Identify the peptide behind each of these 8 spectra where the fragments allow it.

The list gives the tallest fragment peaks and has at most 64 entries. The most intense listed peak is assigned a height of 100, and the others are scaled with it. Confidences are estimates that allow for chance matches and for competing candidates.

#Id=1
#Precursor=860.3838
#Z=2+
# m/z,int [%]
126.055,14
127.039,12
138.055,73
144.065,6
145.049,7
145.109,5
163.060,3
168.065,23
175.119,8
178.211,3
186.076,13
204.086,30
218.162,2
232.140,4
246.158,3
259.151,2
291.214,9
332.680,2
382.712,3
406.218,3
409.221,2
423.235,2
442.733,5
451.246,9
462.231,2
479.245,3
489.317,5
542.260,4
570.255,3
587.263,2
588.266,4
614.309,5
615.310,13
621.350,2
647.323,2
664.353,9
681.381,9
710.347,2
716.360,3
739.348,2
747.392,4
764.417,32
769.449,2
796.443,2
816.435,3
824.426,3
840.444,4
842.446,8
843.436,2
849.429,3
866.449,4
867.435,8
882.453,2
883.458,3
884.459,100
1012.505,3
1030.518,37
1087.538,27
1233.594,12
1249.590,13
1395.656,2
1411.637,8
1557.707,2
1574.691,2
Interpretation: none found

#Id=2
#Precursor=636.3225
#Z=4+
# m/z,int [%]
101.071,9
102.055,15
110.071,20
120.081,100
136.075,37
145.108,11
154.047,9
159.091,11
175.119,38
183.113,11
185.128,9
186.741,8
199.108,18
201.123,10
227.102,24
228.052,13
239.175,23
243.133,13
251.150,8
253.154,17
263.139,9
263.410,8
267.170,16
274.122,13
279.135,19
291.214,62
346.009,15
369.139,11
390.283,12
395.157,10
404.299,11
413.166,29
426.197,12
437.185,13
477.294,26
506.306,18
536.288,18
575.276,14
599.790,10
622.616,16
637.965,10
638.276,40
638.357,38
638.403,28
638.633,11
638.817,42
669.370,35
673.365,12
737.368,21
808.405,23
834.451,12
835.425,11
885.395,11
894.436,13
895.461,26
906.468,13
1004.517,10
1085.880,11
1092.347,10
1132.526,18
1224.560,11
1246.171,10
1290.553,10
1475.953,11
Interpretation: unknown

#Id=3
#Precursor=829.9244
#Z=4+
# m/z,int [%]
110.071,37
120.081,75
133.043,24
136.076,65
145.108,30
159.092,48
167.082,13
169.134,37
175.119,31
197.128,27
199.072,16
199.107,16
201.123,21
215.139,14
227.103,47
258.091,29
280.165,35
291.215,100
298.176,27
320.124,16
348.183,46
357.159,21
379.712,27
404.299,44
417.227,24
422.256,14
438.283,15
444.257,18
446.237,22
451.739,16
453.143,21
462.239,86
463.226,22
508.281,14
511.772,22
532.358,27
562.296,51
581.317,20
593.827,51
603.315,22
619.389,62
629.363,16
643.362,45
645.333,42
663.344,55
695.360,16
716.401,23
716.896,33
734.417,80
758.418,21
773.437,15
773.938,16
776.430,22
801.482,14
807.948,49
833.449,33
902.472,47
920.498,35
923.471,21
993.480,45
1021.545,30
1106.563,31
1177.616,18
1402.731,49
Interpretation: unidentified

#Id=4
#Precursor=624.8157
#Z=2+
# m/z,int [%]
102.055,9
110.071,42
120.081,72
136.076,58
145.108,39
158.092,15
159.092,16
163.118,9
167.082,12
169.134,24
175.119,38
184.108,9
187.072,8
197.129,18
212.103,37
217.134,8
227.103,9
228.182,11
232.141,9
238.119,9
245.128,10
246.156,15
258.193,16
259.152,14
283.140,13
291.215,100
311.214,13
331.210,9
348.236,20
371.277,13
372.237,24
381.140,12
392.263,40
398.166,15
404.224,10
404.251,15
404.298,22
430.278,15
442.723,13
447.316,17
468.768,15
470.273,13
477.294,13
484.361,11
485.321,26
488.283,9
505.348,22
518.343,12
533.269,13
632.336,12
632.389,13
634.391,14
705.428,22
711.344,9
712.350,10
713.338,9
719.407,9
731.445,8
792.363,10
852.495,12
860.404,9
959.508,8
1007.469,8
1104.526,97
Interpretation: not identified

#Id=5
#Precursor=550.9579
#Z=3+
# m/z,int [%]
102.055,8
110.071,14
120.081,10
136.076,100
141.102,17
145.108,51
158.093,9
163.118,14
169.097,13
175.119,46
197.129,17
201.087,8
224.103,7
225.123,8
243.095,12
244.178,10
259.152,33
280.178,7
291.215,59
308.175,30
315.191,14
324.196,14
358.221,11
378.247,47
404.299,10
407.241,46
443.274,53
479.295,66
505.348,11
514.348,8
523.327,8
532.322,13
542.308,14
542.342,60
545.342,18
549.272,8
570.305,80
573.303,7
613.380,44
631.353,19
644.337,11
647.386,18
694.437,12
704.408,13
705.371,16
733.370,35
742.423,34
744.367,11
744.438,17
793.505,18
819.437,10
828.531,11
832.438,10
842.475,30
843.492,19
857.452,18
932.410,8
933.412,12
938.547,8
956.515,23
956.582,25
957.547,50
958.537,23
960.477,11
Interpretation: unassigned

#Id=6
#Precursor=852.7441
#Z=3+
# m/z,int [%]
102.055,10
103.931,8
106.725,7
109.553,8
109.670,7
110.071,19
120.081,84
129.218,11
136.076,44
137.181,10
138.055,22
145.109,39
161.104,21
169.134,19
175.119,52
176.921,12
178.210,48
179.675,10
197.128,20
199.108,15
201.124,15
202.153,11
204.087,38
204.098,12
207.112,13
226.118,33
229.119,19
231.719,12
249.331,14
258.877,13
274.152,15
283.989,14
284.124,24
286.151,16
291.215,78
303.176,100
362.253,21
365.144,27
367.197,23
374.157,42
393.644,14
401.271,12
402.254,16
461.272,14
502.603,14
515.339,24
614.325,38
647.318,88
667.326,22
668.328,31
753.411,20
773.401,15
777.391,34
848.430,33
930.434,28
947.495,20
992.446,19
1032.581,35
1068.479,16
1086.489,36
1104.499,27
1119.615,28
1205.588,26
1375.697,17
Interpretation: no peptide assigned

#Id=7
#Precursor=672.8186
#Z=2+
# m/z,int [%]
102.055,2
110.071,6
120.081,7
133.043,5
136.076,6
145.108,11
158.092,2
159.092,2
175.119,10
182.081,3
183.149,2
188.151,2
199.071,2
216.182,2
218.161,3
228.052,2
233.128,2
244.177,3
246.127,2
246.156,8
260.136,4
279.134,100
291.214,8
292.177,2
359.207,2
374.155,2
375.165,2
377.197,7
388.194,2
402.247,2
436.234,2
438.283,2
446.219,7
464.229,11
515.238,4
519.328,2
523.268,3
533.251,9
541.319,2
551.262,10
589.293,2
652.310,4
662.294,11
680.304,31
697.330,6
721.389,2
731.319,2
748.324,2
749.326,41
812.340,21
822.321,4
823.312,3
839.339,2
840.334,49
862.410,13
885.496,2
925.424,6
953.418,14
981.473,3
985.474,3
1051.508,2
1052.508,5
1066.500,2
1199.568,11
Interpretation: unknown

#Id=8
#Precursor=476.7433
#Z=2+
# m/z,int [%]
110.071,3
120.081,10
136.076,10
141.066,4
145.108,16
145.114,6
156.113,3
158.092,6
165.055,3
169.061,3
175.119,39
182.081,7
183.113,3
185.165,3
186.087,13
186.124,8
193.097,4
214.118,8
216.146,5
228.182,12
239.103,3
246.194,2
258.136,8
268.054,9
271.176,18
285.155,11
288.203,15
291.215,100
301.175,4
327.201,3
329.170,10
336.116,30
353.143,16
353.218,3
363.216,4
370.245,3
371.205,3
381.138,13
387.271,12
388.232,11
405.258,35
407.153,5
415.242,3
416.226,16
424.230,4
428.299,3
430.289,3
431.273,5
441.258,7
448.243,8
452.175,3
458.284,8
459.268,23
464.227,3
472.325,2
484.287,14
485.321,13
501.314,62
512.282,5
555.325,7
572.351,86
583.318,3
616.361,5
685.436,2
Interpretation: unassigned

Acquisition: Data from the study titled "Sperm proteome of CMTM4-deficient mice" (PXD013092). The sample is from Mus musculus. Sample details: material: sperm; itraq mix: Cmtm4 knockout and wild type. Enzyme used for proteolysis: trypsin. Instrument | Q Exactive.